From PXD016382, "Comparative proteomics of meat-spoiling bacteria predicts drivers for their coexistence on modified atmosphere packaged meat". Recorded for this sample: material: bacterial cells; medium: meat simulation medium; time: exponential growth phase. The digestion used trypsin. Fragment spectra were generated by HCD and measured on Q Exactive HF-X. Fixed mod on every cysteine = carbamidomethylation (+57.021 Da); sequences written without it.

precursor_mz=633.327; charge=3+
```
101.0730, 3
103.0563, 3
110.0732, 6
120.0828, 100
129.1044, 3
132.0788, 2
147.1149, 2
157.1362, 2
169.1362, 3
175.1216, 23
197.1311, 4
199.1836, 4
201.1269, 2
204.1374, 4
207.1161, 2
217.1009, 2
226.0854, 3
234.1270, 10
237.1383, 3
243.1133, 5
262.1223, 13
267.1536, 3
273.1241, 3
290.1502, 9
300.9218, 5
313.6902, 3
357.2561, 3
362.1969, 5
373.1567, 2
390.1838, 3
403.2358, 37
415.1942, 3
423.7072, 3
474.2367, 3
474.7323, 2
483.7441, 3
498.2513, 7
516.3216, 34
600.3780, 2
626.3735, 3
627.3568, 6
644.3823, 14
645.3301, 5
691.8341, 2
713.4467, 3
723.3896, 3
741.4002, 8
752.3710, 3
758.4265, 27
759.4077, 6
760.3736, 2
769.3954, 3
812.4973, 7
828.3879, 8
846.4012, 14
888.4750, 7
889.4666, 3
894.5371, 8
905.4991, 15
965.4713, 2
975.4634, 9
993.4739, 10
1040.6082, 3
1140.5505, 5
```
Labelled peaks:
  175.12 y1
  290.15 y2
  403.24 y3
  516.32 y4
  644.38 y5
  758.43 y6
  905.50 y7
  769.40 y12²⁺
  262.12 b2
  498.25 b4
  645.33 b5
  846.40 b7
  423.71 b7²⁺
  993.47 b8
  1140.55 b9
  691.83 b11²⁺
  273.12 y2-NH3
  626.37 y5-H2O
  627.36 y5-NH3
  313.69 y5-H2O²⁺
  741.40 y6-NH3
  888.48 y7-NH3
  828.39 b7-H2O
  415.19 b7-NH3²⁺
  975.46 b8-H2O
  234.13 a2
  965.47 a8
  237.14 VH internal
  243.11 NQ internal
  390.18 FNQ internal
  101.07 Q immonium
  110.07 H immonium
  120.08 F immonium
Matches: {"NFVHFNSFFNQIIDR": "99%"}
Modified residues: none
Molecular formula: C89H124N24O23
Calculated mass: 1896.9271 Da
Bond coverage: 12 of 14
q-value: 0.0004
Taxon: Brochothrix thermosphacta